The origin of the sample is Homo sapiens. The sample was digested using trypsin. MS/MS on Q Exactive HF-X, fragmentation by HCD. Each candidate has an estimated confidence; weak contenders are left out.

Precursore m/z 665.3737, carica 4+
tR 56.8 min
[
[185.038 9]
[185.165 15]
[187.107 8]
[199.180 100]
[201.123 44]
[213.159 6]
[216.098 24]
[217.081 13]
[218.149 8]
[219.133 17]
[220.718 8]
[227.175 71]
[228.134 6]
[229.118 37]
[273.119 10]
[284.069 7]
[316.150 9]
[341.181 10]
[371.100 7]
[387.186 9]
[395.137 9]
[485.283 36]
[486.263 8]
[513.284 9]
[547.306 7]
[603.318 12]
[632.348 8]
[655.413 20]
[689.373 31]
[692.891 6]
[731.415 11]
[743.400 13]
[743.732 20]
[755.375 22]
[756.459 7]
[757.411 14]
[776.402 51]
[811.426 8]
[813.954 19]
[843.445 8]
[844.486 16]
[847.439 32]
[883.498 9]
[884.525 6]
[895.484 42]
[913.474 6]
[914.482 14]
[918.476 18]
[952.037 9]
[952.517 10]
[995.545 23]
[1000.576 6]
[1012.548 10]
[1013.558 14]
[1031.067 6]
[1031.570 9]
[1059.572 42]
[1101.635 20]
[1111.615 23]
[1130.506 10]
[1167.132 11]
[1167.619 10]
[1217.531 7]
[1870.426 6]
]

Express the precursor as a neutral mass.
A neutral mass of 2657.466 Da follows from (m/z − 1.00728) × 4.

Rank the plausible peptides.
LLVSQGASIYIENKEEKTPLQVAK
P(correct): 0.99

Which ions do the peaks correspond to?
  218.15 y2
  655.41 y6
  756.46 y7
  692.89 y12²⁺
  757.41 y13²⁺
  813.95 y14²⁺
  895.48 y15²⁺
  995.55 y17²⁺
  1031.07 y18²⁺
  1059.57 y19²⁺
  227.18 b2
  201.12 y2-NH3
  199.18 a2
  216.10 int. GAS
  273.12 int. SQG
  387.19 int. KEE
  1031.57 y18²⁺ isotope

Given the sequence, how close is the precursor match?
m/z calculated: 665.3733. Resulting error: +0.6 ppm.